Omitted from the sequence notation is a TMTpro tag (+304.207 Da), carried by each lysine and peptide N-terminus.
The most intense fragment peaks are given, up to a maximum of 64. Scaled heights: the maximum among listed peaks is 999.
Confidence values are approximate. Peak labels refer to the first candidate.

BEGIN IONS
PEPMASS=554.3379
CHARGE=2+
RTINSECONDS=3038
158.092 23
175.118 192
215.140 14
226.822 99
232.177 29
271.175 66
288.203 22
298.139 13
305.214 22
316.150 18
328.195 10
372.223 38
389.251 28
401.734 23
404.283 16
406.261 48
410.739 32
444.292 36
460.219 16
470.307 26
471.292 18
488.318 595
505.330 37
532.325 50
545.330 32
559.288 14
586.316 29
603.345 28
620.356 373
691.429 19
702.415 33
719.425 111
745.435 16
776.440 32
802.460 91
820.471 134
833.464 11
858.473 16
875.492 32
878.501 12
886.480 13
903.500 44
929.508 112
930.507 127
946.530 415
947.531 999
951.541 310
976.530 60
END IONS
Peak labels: y1-NH3 at 158.09, y1 at 175.12, int TI at 215.14, y2-NH3 at 271.18, y2 at 288.20, int DVT-H2O at 298.14, intact tag at 305.21, int DVT at 316.15, y3-NH3 at 372.22, y3 at 389.25, b1 at 406.26, y4-H2O at 470.31, y4-NH3 at 471.29, y4 at 488.32, b2 at 505.33, prec-H2O++ at 545.33, y5-NH3 at 586.32, y5 at 603.35, b3 at 620.36, a4 at 691.43, y6 at 702.42, b4 at 719.43, b5-H2O at 802.46, b5 at 820.47
Proposed peptide: TVDVTIR
Confidence in the match: firm
Also possible: none in contention
PTMs: only the fixed ones
Explained intensity: 44%
Backbone bonds with an ion: 6 of 6
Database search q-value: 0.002
Measured neutral mass: 1106.661 Da
Stretches of unproven order: none

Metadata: Proteolysis was carried out with trypsin. Data were collected on Orbitrap Fusion Lumos.